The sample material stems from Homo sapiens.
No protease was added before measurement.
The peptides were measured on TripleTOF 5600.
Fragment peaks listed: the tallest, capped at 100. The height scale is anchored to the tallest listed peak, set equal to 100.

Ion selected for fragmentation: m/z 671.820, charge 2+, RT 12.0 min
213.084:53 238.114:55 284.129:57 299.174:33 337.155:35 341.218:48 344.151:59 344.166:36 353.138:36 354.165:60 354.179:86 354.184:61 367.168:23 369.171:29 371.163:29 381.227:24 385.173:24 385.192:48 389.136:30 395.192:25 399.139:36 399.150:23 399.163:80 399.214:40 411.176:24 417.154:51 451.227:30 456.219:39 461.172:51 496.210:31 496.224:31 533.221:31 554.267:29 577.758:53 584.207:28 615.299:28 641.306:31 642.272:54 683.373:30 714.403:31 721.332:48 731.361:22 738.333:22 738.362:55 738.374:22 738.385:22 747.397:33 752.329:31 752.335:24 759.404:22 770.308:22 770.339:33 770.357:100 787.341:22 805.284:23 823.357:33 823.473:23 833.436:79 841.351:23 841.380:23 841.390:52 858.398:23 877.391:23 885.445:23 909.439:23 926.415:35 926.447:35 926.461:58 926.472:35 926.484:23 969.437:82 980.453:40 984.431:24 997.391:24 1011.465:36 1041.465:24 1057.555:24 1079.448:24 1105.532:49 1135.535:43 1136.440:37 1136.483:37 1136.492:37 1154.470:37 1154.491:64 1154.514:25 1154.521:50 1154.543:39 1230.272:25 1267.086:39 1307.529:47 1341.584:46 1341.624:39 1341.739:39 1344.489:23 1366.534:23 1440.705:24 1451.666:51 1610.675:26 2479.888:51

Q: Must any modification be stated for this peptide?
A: No, there is none to report.

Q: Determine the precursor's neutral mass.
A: M = (m/z − 1.00728) × 2 = 1341.625 Da.

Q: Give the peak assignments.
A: y10 926.472; y11 +D 1041.465; b4 417.154; b7 +PGA 642.272; b8 +Q 770.339; b9 +A 841.380; b10 +Q 969.437; b12 +QG 1154.514; y10-NH3 909.439; b2-H2O 213.084; b3-H2O 284.129; b4-H2O 399.150; b5-H2O 496.210; b8-H2O 752.329; b9-H2O 823.357; b11-H2O 1079.448; b12-H2O 1136.492

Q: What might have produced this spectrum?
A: ETADPGAQAQQGLG, probability 99%

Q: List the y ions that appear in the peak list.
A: y10 and y11.